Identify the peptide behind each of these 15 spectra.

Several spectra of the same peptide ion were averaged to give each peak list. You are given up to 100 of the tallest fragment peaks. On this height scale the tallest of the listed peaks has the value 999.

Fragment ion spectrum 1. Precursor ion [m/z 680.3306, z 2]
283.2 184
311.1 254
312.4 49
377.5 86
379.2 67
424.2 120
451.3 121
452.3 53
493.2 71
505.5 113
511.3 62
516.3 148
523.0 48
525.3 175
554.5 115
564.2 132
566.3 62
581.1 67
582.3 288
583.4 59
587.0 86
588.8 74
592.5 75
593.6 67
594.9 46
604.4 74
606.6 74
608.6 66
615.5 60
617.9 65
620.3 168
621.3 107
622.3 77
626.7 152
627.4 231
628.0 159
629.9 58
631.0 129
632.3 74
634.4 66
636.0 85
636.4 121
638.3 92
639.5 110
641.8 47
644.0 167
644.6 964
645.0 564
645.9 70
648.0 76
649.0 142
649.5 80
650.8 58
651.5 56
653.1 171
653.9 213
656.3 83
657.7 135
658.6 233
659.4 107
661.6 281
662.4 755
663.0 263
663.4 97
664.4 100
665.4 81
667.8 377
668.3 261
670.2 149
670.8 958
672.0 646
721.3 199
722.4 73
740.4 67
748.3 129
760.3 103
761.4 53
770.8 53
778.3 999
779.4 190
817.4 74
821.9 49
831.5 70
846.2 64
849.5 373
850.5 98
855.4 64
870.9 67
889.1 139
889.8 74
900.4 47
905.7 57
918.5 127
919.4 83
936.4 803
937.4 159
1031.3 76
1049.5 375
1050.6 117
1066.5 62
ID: FYLSAGTDQTTR - confident
Explained intensity: 31%
Order taken from the database: F1-Y2, Q9-R12
Annotated peaks: 620.3 y5 | 721.3 y6 | 778.3 y7 | 849.5 y8 | 936.4 y9 | 1049.5 y10 | 525.3 y10++ | 311.1 b2 | 424.2 b3 | 511.3 b4 | 582.3 b5 | 740.4 b7 | 855.4 b8 | 760.3 y7-H2O | 493.2 b4-H2O | 564.2 b5-H2O | 1066.5 b10-H2O | 283.2 a2 | 583.4 b5 iso1 | 779.4 y7 iso1 | 850.5 y8 iso1 | 937.4 y9 iso1 | 1050.6 y10 iso1

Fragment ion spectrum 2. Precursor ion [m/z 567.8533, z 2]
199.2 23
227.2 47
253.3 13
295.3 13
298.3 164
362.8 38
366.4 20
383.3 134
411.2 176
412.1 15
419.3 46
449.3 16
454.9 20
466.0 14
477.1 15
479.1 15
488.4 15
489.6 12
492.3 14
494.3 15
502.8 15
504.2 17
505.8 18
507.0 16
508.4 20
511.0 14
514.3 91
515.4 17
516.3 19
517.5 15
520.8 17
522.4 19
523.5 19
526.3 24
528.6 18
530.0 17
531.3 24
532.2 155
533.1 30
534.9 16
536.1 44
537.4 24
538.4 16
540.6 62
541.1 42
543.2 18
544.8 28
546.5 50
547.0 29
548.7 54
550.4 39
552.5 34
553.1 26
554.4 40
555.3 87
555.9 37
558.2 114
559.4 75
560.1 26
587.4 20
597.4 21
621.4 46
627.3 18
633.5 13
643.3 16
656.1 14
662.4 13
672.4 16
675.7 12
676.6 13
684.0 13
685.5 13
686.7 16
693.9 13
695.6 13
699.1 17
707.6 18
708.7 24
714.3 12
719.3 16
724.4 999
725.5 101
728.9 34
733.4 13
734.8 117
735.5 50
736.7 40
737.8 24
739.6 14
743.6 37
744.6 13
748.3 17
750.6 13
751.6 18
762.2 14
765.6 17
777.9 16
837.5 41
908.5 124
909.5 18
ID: IIALPLPNQR - confident
Explained intensity: 49%
Order taken from the database: P7-R10
Annotated peaks: 514.3 y4 | 724.4 y6 | 362.8 y6++ | 837.5 y7 | 419.3 y7++ | 908.5 y8 | 454.9 y8++ | 227.2 b2 | 298.3 b3 | 411.2 b4 | 508.4 b5 | 621.4 b6 | 199.2 a2 | 383.3 a4 | 412.1 b4 iso1 | 515.4 y4 iso1 | 725.5 y6 iso1 | 909.5 y8 iso1

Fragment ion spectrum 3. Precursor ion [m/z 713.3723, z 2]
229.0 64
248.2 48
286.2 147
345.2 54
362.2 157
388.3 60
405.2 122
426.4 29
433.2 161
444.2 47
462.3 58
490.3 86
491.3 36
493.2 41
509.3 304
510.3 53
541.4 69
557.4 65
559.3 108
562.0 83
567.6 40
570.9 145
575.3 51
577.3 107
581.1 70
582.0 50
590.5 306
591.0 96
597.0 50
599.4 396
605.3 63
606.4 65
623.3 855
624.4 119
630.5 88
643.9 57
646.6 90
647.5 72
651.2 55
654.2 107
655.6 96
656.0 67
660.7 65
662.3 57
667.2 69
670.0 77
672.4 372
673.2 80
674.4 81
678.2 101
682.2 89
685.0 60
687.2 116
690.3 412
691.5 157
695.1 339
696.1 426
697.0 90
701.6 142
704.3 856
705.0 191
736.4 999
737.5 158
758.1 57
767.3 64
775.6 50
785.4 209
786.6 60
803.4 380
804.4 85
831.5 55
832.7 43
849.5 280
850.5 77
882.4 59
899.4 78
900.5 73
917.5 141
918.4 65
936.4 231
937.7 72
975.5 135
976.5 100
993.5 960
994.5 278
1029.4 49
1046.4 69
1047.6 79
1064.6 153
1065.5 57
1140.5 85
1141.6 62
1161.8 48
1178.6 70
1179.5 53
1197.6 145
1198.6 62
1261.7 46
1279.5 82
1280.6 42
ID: DLGFGSILNFNTK - confident
Explained intensity: 70%
Order taken from the database: none
Annotated peaks: 248.2 y2 | 362.2 y3 | 509.3 y4 | 623.3 y5 | 736.4 y6 | 849.5 y7 | 936.4 y8 | 993.5 y9 | 1140.5 y10 | 570.9 y10++ | 1197.6 y11 | 599.4 y11++ | 656.0 y12++ | 286.2 b3 | 433.2 b4 | 490.3 b5 | 577.3 b6 | 690.3 b7 | 803.4 b8 | 917.5 b9 | 1064.6 b10 | 1178.6 b11 | 1279.5 b12 | 345.2 y3-NH3 | 605.3 y5-H2O | 831.5 y7-H2O | 975.5 y9-H2O | 590.5 y11-H2O++ | 559.3 b6-H2O | 672.4 b7-H2O | 785.4 b8-H2O | 899.4 b9-H2O | 1047.6 b10-NH3 | 1261.7 b12-H2O | 405.2 a4 | 462.3 a5 | 662.3 a7 | 704.3 precursor-H2O++ | 510.3 y4 iso1 | 624.4 y5 iso1 | 737.5 y6 iso1 | 786.6 b8-H2O iso1 | 804.4 b8 iso1 | 850.5 y7 iso1 | 994.5 y9 iso1 | 1065.5 b10 iso1 | 1141.6 y10 iso1 | 1179.5 b11 iso1 | 1198.6 y11 iso1 | 1280.6 b12 iso1

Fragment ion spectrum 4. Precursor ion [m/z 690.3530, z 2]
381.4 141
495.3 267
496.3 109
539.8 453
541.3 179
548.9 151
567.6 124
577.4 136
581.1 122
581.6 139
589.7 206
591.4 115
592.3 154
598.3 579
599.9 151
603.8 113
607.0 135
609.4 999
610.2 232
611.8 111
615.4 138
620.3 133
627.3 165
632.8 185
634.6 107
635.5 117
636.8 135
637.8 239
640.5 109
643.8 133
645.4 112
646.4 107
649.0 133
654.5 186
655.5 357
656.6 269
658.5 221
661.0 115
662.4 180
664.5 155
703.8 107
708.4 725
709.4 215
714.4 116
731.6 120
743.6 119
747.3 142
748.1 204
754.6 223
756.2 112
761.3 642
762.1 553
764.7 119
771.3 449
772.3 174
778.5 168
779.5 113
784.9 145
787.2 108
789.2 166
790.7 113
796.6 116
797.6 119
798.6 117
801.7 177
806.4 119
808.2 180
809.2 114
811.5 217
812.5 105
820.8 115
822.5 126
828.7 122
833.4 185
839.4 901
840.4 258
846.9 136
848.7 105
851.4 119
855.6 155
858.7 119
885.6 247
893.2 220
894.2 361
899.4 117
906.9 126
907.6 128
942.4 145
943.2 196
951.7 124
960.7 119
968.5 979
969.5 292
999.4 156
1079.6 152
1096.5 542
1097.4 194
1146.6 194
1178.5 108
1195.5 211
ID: ALVQEMVNNFSK - confident
Explained intensity: 34%
Order taken from the database: A1-L2, N9-F10, S11-K12
Annotated peaks: 495.3 y4 | 609.4 y5 | 708.4 y6 | 839.4 y7 | 968.5 y8 | 1096.5 y9 | 598.3 y10++ | 541.3 b5 | 771.3 b7 | 1146.6 b10 | 592.3 y5-NH3 | 496.3 y4 iso1 | 709.4 y6 iso1 | 772.3 b7 iso1 | 840.4 y7 iso1 | 969.5 y8 iso1 | 1097.4 y9 iso1

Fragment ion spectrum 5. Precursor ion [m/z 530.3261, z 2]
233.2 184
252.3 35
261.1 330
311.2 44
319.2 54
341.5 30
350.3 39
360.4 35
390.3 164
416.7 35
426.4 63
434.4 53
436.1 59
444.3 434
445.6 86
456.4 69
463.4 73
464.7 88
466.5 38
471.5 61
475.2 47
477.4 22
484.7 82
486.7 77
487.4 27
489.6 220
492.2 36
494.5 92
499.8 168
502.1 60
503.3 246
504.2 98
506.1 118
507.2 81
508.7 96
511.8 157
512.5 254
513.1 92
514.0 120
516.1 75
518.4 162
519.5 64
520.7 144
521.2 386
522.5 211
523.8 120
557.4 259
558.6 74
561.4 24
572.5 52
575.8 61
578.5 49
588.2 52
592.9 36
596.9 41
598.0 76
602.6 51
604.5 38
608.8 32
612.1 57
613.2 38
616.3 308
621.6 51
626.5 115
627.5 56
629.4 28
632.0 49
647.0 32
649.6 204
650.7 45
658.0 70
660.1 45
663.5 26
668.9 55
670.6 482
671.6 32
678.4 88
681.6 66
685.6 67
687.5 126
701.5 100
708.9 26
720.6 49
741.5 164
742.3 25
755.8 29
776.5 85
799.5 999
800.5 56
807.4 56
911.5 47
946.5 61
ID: IFELIPSIK - confident
Explained intensity: 42%
Order taken from the database: P6-S7, I8-K9
Annotated peaks: 444.3 y4 | 557.4 y5 | 670.6 y6 | 799.5 y7 | 946.5 y8 | 261.1 b2 | 390.3 b3 | 503.3 b4 | 616.3 b5 | 800.5 b7 | 233.2 a2 | 521.2 precursor-H2O++ | 504.2 b4 iso1 | 558.6 y5 iso1 | 671.6 y6 iso1

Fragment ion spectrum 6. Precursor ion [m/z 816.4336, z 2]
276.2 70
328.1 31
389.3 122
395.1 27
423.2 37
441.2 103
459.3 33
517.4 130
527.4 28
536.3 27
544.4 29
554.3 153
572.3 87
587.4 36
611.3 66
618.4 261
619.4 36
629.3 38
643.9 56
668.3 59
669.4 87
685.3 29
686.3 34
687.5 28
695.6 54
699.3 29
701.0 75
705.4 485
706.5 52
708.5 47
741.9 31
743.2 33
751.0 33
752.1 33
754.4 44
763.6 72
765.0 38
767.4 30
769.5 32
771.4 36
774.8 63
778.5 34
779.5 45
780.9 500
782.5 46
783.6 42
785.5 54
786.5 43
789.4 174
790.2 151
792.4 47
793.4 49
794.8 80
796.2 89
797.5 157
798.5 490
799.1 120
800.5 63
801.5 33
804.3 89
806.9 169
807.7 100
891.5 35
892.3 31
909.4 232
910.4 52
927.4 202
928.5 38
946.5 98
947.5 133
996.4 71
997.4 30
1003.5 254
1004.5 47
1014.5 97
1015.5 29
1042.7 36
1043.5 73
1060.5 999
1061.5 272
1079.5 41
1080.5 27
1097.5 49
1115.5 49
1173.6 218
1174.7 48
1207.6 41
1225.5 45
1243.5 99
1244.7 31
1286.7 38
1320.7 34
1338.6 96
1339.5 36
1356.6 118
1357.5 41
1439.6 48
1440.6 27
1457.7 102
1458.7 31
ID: ESELLGGQLSTQITR - confident
Explained intensity: 57%
Order taken from the database: E1-E3, Q8-L9
Annotated peaks: 276.2 y2 | 389.3 y3 | 517.4 y4 | 618.4 y5 | 705.4 y6 | 946.5 y8 | 1003.5 y9 | 1060.5 y10 | 1173.6 y11 | 1286.7 y12 | 459.3 b4 | 572.3 b5 | 629.3 b6 | 686.3 b7 | 927.4 b9 | 1014.5 b10 | 1115.5 b11 | 1243.5 b12 | 1356.6 b13 | 1457.7 b14 | 800.5 y7-H2O | 1043.5 y10-NH3 | 328.1 b3-H2O | 441.2 b4-H2O | 554.3 b5-H2O | 611.3 b6-H2O | 668.3 b7-H2O | 909.4 b9-H2O | 996.4 b10-H2O | 1097.5 b11-H2O | 1225.5 b12-H2O | 1338.6 b13-H2O | 1439.6 b14-H2O | 619.4 y5 iso1 | 706.5 y6 iso1 | 801.5 y7-H2O iso1 | 1004.5 y9 iso1 | 1015.5 b10 iso1 | 1061.5 y10 iso1 | 1174.7 y11 iso1 | 1244.7 b12 iso1 | 1339.5 b13-H2O iso1 | 1357.5 b13 iso1 | 1458.7 b14 iso1

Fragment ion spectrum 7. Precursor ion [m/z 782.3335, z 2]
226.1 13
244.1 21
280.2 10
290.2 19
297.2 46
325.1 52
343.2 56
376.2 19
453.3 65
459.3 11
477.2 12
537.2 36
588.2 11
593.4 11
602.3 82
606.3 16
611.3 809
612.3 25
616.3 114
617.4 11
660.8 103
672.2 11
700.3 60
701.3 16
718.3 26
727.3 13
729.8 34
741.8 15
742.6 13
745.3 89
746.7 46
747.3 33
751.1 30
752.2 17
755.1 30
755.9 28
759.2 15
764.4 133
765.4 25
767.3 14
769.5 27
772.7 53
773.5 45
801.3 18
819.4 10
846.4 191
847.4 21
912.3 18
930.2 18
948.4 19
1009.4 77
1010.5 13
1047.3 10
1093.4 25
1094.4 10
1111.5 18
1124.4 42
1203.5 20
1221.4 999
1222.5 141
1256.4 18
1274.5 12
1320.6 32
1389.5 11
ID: ENVPDYTEYYDR - confident
Explained intensity: 78%
Order taken from the database: E1-N2, D11-R12
Annotated peaks: 290.2 y2 | 453.3 y3 | 616.3 y4 | 745.3 y5 | 846.4 y6 | 1009.4 y7 | 1124.4 y8 | 1221.4 y9 | 611.3 y9++ | 1320.6 y10 | 660.8 y10++ | 244.1 b2 | 343.2 b3 | 718.3 b6 | 819.4 b7 | 948.4 b8 | 1111.5 b9 | 1274.5 b10 | 602.3 y9-H2O++ | 325.1 b3-H2O | 537.2 b5-H2O | 700.3 b6-H2O | 1093.4 b9-H2O | 617.4 y4 iso1 | 847.4 y6 iso1 | 1010.5 y7 iso1 | 1222.5 y9 iso1

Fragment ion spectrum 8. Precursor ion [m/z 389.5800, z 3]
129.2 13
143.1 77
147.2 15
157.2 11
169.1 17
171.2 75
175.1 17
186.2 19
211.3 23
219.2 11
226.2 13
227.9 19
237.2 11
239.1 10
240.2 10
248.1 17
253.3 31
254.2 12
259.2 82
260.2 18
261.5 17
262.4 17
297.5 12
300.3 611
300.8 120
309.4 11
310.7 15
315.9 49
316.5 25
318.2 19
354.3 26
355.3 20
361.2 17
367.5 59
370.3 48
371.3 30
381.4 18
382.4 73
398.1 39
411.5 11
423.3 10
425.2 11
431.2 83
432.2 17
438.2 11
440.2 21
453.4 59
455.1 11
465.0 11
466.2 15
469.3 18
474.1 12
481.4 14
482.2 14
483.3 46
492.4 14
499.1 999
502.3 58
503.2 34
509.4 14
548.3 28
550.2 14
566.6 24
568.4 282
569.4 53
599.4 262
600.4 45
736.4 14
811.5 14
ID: AVGKVIPALNGK - confident
Explained intensity: 66%
Order taken from the database: G3-I6, L9-K12
Annotated peaks: 431.2 y4 | 502.3 y5 | 599.4 y6 | 300.3 y6++ | 499.1 y10++ | 548.3 y11++ | 171.2 b2 | 568.4 b6 | 143.1 a2 | 432.2 y4 iso1 | 569.4 b6 iso1 | 600.4 y6 iso1

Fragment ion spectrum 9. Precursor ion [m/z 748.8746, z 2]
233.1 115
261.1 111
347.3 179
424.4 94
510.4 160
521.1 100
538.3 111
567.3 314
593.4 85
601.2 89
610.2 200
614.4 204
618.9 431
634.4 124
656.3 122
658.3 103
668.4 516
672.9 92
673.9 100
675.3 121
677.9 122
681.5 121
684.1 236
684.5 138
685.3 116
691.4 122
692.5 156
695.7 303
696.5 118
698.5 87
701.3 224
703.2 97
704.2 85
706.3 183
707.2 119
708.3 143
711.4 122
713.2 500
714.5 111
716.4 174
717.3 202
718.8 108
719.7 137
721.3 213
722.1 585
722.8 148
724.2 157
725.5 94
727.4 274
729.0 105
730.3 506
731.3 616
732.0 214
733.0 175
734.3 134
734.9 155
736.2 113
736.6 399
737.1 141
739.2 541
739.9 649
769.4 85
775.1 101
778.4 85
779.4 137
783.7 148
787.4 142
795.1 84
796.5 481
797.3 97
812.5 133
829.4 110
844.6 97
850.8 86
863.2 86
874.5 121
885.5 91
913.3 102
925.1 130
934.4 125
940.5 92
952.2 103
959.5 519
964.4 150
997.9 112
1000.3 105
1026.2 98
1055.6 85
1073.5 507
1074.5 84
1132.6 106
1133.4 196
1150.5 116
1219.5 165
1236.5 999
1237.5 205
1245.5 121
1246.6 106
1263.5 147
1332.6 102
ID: IFYNYQTGYLSK - confident
Explained intensity: 33%
Order taken from the database: G8-Y9, S11-K12
Annotated peaks: 347.3 y3 | 567.3 y5 | 668.4 y6 | 796.5 y7 | 959.5 y8 | 1073.5 y9 | 1236.5 y10 | 618.9 y10++ | 692.5 y11++ | 261.1 b2 | 538.3 b4 | 701.3 b5 | 829.4 b6 | 1150.5 b9 | 1263.5 b10 | 778.4 y7-H2O | 779.4 y7-NH3 | 1332.6 b11-H2O | 233.1 a2 | 739.9 precursor-H2O++ | 1074.5 y9 iso1 | 1237.5 y10 iso1

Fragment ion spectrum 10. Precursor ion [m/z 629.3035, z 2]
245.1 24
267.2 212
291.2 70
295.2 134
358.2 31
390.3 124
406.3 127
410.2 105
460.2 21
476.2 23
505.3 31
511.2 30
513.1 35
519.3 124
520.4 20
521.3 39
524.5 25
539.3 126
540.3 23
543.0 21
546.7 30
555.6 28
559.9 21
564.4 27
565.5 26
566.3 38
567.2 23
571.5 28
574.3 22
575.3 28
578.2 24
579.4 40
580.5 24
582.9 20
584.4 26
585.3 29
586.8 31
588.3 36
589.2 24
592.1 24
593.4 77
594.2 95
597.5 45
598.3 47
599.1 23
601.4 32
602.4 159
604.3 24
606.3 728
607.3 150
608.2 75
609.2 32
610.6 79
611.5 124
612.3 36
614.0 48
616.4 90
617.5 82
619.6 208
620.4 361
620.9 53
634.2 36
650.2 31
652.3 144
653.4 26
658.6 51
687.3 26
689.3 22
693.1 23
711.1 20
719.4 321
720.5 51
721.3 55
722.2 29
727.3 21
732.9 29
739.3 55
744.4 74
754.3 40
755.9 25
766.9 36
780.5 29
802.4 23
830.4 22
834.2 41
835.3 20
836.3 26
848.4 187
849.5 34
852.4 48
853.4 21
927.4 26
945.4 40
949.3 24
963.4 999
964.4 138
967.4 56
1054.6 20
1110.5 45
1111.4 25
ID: FFDEISLDSGK - confident
Explained intensity: 61%
Order taken from the database: S9-K11
Annotated peaks: 291.2 y3 | 406.3 y4 | 519.3 y5 | 606.3 y6 | 719.4 y7 | 848.4 y8 | 963.4 y9 | 1110.5 y10 | 295.2 b2 | 410.2 b3 | 539.3 b4 | 652.3 b5 | 739.3 b6 | 852.4 b7 | 967.4 b8 | 588.3 y6-H2O | 830.4 y8-H2O | 521.3 b4-H2O | 721.3 b6-H2O | 267.2 a2 | 511.2 a4 | 620.4 precursor-H2O++ | 520.4 y5 iso1 | 540.3 b4 iso1 | 607.3 y6 iso1 | 653.4 b5 iso1 | 720.5 y7 iso1 | 722.2 b6-H2O iso1 | 849.5 y8 iso1 | 853.4 b7 iso1 | 964.4 y9 iso1

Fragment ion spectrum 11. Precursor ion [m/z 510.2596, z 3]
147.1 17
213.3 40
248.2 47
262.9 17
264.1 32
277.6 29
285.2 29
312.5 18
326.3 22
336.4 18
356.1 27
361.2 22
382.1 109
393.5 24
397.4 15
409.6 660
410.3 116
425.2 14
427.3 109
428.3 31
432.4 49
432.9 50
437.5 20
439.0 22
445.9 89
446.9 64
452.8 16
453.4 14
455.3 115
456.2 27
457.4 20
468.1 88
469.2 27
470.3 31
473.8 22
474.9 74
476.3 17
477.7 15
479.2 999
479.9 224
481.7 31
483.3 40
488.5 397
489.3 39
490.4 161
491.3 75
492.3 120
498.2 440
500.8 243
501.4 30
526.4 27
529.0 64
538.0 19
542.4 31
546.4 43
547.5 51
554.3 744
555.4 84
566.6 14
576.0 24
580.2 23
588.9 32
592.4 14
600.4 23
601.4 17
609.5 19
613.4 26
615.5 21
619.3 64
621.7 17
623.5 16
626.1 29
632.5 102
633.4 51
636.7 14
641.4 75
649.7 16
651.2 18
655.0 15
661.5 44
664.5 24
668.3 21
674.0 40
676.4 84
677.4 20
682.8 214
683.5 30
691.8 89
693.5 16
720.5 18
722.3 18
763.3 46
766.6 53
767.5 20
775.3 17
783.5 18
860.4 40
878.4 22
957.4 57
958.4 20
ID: FHAVVPDSGEEITK - confident
Explained intensity: 44%
Order taken from the database: F1-H2, A3-V4, T13-K14
Annotated peaks: 248.2 y2 | 361.2 y3 | 490.4 y4 | 619.3 y5 | 676.4 y6 | 382.1 y7++ | 878.4 y8 | 488.5 y9++ | 285.2 b2 | 455.3 b4 | 554.3 b5 | 641.4 b12++ | 479.2 y9-H2O++ | 632.5 b12-H2O++ | 427.3 b8++ or a4 | 691.8 b13++ or y13++ | 456.2 b4 iso1 | 555.4 b5 iso1 | 677.4 y6 iso1

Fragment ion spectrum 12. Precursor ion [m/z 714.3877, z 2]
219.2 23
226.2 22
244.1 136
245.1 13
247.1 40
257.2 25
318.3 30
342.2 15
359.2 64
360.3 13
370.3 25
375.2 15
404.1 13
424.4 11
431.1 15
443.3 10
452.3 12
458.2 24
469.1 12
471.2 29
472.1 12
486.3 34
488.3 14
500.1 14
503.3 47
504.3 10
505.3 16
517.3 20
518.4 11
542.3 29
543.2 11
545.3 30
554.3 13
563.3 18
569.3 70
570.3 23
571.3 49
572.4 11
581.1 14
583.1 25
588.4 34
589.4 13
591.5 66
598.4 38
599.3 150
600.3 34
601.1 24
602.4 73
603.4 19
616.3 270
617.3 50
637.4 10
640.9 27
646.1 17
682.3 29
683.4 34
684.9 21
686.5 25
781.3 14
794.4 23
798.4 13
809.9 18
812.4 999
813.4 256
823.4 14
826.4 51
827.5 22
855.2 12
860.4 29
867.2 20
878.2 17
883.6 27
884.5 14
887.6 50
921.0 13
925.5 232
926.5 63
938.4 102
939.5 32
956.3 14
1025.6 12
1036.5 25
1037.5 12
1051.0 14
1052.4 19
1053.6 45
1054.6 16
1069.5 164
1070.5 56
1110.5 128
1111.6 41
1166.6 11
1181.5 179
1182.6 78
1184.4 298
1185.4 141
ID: FVAGQIPLGWDPK - confident
Explained intensity: 76%
Order taken from the database: P7-L8, P12-K13
Annotated peaks: 244.1 y2 | 359.2 y3 | 545.3 y4 | 602.4 y5 | 812.4 y7 | 925.5 y8 | 1053.6 y9 | 1110.5 y10 | 1181.5 y11 | 640.9 y12++ | 247.1 b2 | 503.3 b5 | 616.3 b6 | 826.4 b8 | 883.6 b9 | 1069.5 b10 | 1184.4 b11 | 226.2 y2-H2O | 794.4 y7-H2O | 1036.5 y9-NH3 | 486.3 b5-NH3 | 598.4 b6-H2O | 599.3 b6-NH3 | 219.2 a2 | 360.3 y3 iso1 | 504.3 b5 iso1 | 600.3 b6-NH3 iso1 | 603.4 y5 iso1 | 617.3 b6 iso1 | 813.4 y7 iso1 | 827.5 b8 iso1 | 884.5 b9 iso1 | 926.5 y8 iso1 | 1037.5 y9-NH3 iso1 | 1054.6 y9 iso1 | 1070.5 b10 iso1 | 1111.6 y10 iso1 | 1182.6 y11 iso1 | 1185.4 b11 iso1

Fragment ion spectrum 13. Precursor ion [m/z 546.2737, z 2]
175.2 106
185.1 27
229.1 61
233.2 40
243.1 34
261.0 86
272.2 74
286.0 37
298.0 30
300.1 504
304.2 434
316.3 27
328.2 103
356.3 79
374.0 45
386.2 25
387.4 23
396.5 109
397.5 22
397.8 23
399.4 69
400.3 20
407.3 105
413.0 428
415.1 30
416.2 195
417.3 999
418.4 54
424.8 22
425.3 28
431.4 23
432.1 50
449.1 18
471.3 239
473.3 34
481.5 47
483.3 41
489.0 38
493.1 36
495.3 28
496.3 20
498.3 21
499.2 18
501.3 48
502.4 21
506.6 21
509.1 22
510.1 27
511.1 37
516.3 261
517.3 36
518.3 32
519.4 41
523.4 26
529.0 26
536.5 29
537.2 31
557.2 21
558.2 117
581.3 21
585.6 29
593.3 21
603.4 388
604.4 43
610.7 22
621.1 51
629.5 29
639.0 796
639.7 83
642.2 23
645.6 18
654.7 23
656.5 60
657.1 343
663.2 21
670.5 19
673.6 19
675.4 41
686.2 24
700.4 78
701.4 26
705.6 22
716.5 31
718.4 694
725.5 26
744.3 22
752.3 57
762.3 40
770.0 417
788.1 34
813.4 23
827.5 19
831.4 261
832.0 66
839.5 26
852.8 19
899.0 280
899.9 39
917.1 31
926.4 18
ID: EMIDSVLER - confident
Explained intensity: 44%
Order taken from the database: E1-M2
Annotated peaks: 175.2 y1 | 304.2 y2 | 417.3 y3 | 516.3 y4 | 603.4 y5 | 718.4 y6 | 831.4 y7 | 416.2 y7++ | 261.0 b2 | 675.4 b6 | 498.3 y4-H2O | 700.4 y6-H2O | 407.3 y7-H2O++ | 243.1 b2-H2O | 471.3 b4-H2O | 558.2 b5-H2O | 233.2 a2 | 418.4 y3 iso1 | 517.3 y4 iso1 | 604.4 y5 iso1

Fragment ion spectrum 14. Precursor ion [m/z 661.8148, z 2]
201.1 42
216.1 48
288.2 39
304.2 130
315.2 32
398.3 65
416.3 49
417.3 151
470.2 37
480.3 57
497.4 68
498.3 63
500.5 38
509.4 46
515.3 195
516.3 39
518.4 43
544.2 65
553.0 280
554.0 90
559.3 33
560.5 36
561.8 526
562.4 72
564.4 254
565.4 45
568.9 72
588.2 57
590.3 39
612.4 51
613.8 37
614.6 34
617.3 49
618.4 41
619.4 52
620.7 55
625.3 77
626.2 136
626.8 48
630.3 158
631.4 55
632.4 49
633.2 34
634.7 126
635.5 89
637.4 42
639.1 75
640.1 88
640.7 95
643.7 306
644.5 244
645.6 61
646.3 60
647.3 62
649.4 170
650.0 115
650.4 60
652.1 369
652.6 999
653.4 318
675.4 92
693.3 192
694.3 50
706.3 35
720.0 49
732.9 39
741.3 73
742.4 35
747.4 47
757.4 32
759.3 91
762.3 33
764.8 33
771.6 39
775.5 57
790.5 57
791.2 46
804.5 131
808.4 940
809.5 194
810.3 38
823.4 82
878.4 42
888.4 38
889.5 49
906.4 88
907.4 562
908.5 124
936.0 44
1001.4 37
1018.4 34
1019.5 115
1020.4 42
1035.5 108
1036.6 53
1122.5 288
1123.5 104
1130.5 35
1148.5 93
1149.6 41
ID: AESQVDEFLER - confident
Explained intensity: 57%
Order taken from the database: A1-E2
Annotated peaks: 304.2 y2 | 417.3 y3 | 564.4 y4 | 693.3 y5 | 808.4 y6 | 907.4 y7 | 1035.5 y8 | 1122.5 y9 | 561.8 y9++ | 201.1 b2 | 288.2 b3 | 416.3 b4 | 515.3 b5 | 630.3 b6 | 759.3 b7 | 906.4 b8 | 1019.5 b9 | 1148.5 b10 | 675.4 y5-H2O | 553.0 y9-H2O++ | 741.3 b7-H2O | 888.4 b8-H2O | 1001.4 b9-H2O | 1130.5 b10-H2O | 878.4 a8 | 652.6 precursor-H2O++ | 516.3 b5 iso1 | 565.4 y4 iso1 | 631.4 b6 iso1 | 694.3 y5 iso1 | 809.5 y6 iso1 | 908.5 y7 iso1 | 1020.4 b9 iso1 | 1036.6 y8 iso1 | 1123.5 y9 iso1 | 1149.6 b10 iso1

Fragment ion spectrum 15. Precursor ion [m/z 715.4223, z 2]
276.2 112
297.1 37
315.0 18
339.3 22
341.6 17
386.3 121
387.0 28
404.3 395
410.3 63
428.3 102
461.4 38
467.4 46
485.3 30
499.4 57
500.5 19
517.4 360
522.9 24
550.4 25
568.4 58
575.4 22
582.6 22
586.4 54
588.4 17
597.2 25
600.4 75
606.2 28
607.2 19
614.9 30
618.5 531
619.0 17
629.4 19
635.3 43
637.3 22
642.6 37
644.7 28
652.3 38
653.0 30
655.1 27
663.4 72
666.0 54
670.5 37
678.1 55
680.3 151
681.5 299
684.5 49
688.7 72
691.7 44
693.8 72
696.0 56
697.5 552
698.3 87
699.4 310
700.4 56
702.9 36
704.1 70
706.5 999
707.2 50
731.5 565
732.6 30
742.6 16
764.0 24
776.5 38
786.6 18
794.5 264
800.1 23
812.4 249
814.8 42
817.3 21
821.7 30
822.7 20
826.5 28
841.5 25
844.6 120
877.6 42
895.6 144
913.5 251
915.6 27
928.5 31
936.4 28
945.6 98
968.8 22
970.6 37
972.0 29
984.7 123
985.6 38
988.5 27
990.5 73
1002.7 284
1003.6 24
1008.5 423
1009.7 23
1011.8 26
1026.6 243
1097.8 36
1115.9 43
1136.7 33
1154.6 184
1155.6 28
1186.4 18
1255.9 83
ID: AATALGTLITLQTR - confident
Explained intensity: 68%
Order taken from the database: A2-L5
Annotated peaks: 276.2 y2 | 404.3 y3 | 517.4 y4 | 618.5 y5 | 731.5 y6 | 844.6 y7 | 945.6 y8 | 1002.7 y9 | 680.3 y13++ | 428.3 b5 | 485.3 b6 | 586.4 b7 | 699.4 b8 | 812.4 b9 | 913.5 b10 | 1026.6 b11 | 1154.6 b12 | 1255.9 b13 | 386.3 y3-H2O | 499.4 y4-H2O | 600.4 y5-H2O | 826.5 y7-H2O | 984.7 y9-H2O | 1097.8 y10-H2O | 410.3 b5-H2O | 467.4 b6-H2O | 568.4 b7-H2O | 681.5 b8-H2O | 794.5 b9-H2O | 895.6 b10-H2O | 1136.7 b12-H2O | 706.5 precursor-H2O++ | 500.5 y4-H2O iso1 | 700.4 b8 iso1 | 732.6 y6 iso1 | 1003.6 y9 iso1 | 1155.6 b12 iso1

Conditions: The sample was taken from Schizosaccharomyces pombe. Fragmentation method: CID. MS2 resolution: low (0.5 m/z tolerance).